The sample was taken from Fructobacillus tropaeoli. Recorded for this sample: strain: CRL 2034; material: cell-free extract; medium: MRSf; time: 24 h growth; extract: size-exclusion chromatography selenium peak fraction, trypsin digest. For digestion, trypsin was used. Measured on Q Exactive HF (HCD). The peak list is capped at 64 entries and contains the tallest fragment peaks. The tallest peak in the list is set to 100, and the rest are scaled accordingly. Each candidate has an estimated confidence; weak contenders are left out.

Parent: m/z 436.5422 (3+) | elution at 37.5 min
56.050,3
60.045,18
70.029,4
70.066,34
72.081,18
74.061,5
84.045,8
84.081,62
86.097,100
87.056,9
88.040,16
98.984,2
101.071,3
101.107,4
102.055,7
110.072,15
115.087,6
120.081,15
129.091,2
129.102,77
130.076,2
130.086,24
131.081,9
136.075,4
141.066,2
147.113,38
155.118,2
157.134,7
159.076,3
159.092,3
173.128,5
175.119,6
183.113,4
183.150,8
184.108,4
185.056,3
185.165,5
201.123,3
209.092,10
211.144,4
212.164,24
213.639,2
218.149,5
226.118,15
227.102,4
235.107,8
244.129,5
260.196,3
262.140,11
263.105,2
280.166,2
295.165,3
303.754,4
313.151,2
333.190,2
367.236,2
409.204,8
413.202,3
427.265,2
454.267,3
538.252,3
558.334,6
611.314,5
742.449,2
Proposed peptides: {"DKPLSDNEFDK": "99%"}
PTMs: none | Molecular formula: C56H86N14O22 | Calculated monoisotopic mass: 1306.6041 Da | Error: +0.5 ppm | Share of listed intensity explained: 73% | Bonds covered: 5 of 10 | From protein: Type I restriction enzyme endonuclease subunit (R53137_KAKDMLNK_01138, A0ABM9MXR0) | Protein positions: 51-61 | Measured neutral mass: 1306.605 Da | Residues the ladder does not order: D1-K2, P3-L4, S5-N7, E8-F9
Peaks accounted for:
56.050,3 n/a
60.045,18 imm S
70.029,4 n/a
70.066,34 imm P
72.081,18 n/a
74.061,5 y1 2+
84.045,8 imm E-H2O
84.081,62 imm K-NH3
86.097,100 imm L/I
87.056,9 imm N
88.040,16 a1
98.984,2 n/a
101.071,3 n/a
101.107,4 imm K
102.055,7 imm E
110.072,15 n/a
115.087,6 n/a
120.081,15 imm F
129.091,2 n/a
129.102,77 y1-H2O
130.076,2 n/a
130.086,24 y1-NH3
131.081,9 n/a
136.075,4 n/a
141.066,2 n/a
147.113,38 y1
155.118,2 n/a
157.134,7 n/a
159.076,3 n/a
159.092,3 n/a
173.128,5 int. LS-CO
175.119,6 n/a
183.113,4 int. LS-H2O
183.150,8 int. PL-CO
184.108,4 n/a
185.056,3 n/a
185.165,5 n/a
201.123,3 int. LS
209.092,10 n/a
211.144,4 int. PL
212.164,24 n/a
213.639,2 n/a
218.149,5 n/a
226.118,15 b2-H2O
227.102,4 b2-NH3
235.107,8 int. FD-CO
244.129,5 b2
260.196,3 n/a
262.140,11 y2
263.105,2 int. FD
280.166,2 n/a
295.165,3 n/a
303.754,4 n/a
313.151,2 n/a
333.190,2 n/a
367.236,2 n/a
409.204,8 n/a
413.202,3 int. PLSD
427.265,2 n/a
454.267,3 b4
538.252,3 y4
558.334,6 n/a
611.314,5 n/a
742.449,2 n/a